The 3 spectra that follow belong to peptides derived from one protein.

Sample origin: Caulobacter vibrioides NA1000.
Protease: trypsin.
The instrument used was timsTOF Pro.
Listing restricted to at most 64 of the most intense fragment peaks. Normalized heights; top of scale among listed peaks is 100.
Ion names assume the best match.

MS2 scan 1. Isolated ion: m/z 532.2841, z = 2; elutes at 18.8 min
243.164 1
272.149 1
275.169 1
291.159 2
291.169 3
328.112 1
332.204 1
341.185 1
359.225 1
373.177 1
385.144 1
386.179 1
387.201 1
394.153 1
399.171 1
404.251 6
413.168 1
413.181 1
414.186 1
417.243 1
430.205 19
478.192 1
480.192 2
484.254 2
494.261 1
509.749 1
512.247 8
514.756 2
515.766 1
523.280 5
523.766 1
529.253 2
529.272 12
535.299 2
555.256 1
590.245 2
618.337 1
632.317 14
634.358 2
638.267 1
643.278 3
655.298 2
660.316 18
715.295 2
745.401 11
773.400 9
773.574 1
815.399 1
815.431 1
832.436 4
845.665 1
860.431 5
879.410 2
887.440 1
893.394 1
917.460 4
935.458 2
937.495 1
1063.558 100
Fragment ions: 291.169 -> y3, 404.251 -> y4, 535.299 -> y5, 634.358 -> y6, 430.205 -> b4, 529.272 -> b5, 660.316 -> b6, 773.400 -> b7, 387.201 -> b7++, 860.431 -> b8, 917.460 -> b9, 832.436 -> y8-H2O, 413.181 -> b4-NH3, 512.247 -> b5-NH3, 643.278 -> b6-NH3, 632.317 -> a6, 745.401 -> a7, 523.280 -> precursor-H2O++, 523.766 -> precursor-NH3++, 1063.558 -> precursor
Possible peptides:
1) RGTDVMLSGK: 99%

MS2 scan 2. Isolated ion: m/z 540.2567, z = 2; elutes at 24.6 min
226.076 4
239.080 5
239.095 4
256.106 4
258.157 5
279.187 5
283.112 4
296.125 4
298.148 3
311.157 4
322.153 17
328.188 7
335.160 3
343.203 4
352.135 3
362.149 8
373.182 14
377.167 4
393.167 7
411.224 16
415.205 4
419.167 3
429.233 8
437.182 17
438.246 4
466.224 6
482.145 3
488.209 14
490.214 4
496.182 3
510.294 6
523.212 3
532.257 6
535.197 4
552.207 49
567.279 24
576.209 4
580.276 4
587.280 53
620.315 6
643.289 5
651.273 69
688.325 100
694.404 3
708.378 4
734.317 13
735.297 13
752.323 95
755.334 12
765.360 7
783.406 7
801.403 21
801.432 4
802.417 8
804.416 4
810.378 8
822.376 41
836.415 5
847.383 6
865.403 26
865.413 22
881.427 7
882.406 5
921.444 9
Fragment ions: 322.153 -> y2, 437.182 -> y3, 552.207 -> y4, 651.273 -> y5, 752.323 -> y6, 865.413 -> y7, 328.188 -> b3, 429.233 -> b4, 258.157 -> y2-CH4SO, 373.182 -> y3-CH4SO, 419.167 -> y3-H2O, 488.209 -> y4-CH4SO, 587.280 -> y5-CH4SO, 688.325 -> y6-CH4SO, 734.317 -> y6-H2O, 735.297 -> y6-NH3, 847.383 -> y7-H2O, 411.224 -> b4-H2O, 510.294 -> b5-H2O
Possible peptides:
1) DVITVDDM(ox)R: 99%

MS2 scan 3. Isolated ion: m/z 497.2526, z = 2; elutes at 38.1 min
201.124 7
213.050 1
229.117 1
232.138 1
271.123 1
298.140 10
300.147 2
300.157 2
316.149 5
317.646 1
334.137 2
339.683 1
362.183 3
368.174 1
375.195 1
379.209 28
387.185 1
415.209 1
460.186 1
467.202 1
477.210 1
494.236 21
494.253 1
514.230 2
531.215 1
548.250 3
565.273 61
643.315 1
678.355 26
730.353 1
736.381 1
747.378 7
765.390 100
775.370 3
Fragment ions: 232.138 -> y2, 379.209 -> y3, 494.236 -> y4, 565.273 -> y5, 678.355 -> y6, 339.683 -> y6++, 765.390 -> y7, 229.117 -> b2, 316.149 -> b3, 362.183 -> y3-NH3, 477.210 -> y4-NH3, 548.250 -> y5-NH3, 747.378 -> y7-H2O, 298.140 -> b3-H2O, 201.124 -> a2, 300.157 -> internal LAD, 334.137 -> internal ADF, 387.185 -> internal SLAD
Possible peptides:
1) DISLADFGR: 99%

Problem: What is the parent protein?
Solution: Adenosylhomocysteinase (ahcY, Q9ABH0).

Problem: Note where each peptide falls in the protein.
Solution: DISLADFGR (8-16), RGTDVMLSGK (238-247), DVITVDDMR (313-321).

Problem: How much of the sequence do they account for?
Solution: 28 of 463 residues; coverage 6%.